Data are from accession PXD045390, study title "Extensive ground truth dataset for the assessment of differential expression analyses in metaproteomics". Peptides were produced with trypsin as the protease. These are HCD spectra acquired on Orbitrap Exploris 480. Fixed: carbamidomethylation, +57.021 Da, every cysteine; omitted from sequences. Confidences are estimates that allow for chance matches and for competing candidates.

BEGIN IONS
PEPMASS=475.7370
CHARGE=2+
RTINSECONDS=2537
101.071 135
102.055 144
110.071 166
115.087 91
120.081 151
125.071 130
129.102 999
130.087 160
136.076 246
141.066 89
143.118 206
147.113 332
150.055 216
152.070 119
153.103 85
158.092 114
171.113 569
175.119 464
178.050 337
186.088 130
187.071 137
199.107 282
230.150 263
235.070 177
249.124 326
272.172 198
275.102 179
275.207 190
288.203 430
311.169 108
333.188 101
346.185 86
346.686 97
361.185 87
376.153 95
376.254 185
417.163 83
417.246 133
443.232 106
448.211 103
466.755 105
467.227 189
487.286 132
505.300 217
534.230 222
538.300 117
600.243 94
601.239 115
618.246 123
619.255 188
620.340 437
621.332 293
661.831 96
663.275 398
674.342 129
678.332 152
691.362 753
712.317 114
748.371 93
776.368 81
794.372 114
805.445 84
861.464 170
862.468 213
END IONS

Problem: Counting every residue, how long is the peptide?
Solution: 7 residues long.

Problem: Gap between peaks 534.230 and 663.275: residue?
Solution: Taking the difference yields 129.045, in agreement with glutamate (E), residue mass 129.043.

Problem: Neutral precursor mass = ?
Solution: 949.459 Da, found by subtracting 1.00728 from the m/z and multiplying the difference by 2.

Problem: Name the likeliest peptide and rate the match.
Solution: RFDDEIR
Probability: 98%
Competing matches: none

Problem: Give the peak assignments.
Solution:
102.055	imm E
120.081	imm F
158.092	y1-NH3
175.119	y1
288.203	y2
417.246	y3
467.227	precursor-NH3++
534.230	b4
663.275	b5
776.368	b6
794.372	y6

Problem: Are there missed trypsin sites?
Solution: The number of missed sites is 1: after R1.

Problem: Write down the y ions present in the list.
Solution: y1, y2, y3 and y6.